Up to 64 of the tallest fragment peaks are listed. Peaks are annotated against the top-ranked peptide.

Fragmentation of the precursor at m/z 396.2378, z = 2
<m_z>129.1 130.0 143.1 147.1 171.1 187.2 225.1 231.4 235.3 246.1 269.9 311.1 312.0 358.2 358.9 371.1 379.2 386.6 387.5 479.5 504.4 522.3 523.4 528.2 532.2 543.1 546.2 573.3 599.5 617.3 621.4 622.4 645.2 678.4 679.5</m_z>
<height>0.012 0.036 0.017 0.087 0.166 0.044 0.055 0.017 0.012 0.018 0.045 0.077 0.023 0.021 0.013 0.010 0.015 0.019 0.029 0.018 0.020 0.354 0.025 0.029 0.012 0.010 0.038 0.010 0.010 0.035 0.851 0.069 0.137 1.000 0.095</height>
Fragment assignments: 130.0 y1-NH3, 147.1 y1, 171.1 b2, 246.1 y2, 311.1 y5^2, 522.3 y4, 523.4 y4 isotope, 528.2 b5-H2O, 546.2 b5, 617.3 a6, 621.4 y5, 622.4 y5 isotope, 645.2 b6, 678.4 y6, 679.5 y6 isotope
Putative peptide: LGVEFVK, probability 0.99
Modified residues: none; Elemental formula: C38H62N8O10; Theoretical neutral mass: 790.4589 Da; Share of listed intensity explained: 88%; Bond coverage: 5 of 6; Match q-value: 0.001; Observed mass: 790.461 Da

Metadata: This one is from Oryza sativa. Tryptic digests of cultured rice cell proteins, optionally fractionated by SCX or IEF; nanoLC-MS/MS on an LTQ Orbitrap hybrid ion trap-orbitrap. Sample details: material: undifferentiated cultured cells; extract: tryptic digest; fraction: IEF fraction 4. Cleaved with trypsin. Note that the instrument was LTQ Orbitrap. Fragment m/z values are accurate only to about 0.5.